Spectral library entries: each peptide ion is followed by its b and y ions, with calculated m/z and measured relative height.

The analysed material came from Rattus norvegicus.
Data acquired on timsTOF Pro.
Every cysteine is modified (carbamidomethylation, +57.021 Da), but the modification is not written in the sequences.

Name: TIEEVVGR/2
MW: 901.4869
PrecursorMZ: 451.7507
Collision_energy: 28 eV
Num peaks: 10
215.1390 9 b2
232.1404 21 y2
331.2088 9 y3
344.1816 20 b3
430.2773 16 y4
473.2242 13 b4
559.3198 23 y5
671.3610 4 b6
688.3624 100 y6
801.4465 17 y7

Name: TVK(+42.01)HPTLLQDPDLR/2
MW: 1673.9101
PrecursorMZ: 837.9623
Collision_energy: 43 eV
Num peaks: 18
201.1234 37 b2
288.2030 61 y2
371.2289 59 b3
500.2827 100 y4
508.2878 54 b4
605.3406 37 b5
615.3097 37 y5
706.3882 27 b6
743.3682 49 y6
819.4723 32 b7
856.4523 24 y7
932.5564 11 b8
969.5364 23 y8
1070.5841 34 y9
1167.6368 52 y10
1175.6418 34 b10
1304.6957 21 y11
1387.7216 10 b12

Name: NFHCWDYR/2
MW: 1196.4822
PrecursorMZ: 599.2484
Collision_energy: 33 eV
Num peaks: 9
338.1823 100 y2
399.1775 19 b3
453.2092 49 y3
559.2082 45 b4
639.2885 19 y4
745.2875 62 b5
799.3192 62 y5
860.3145 43 b6
936.3781 50 y6

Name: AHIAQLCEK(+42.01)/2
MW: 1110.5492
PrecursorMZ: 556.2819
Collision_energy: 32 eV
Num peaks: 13
209.1033 21 b2
318.1660 36 y2
322.1874 40 b3
393.2245 43 b4
478.1966 57 y3
521.2831 87 b5
591.2807 26 y4
634.3671 100 b6
719.3392 7 y5
790.3763 7 y6
794.3978 48 b7
903.4604 4 y7
923.4404 19 b8

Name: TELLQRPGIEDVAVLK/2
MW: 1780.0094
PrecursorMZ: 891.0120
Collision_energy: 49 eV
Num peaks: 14
231.0975 89 b2
260.1969 100 y2
344.1816 29 b3
430.3024 56 y4
529.3708 66 y5
644.3978 46 y6
741.4254 43 b6
773.4404 67 y7
838.4781 52 b7
1008.5837 29 b9
1040.5986 49 y10
1252.6532 49 b11
1422.7587 51 b13
1521.8271 23 b14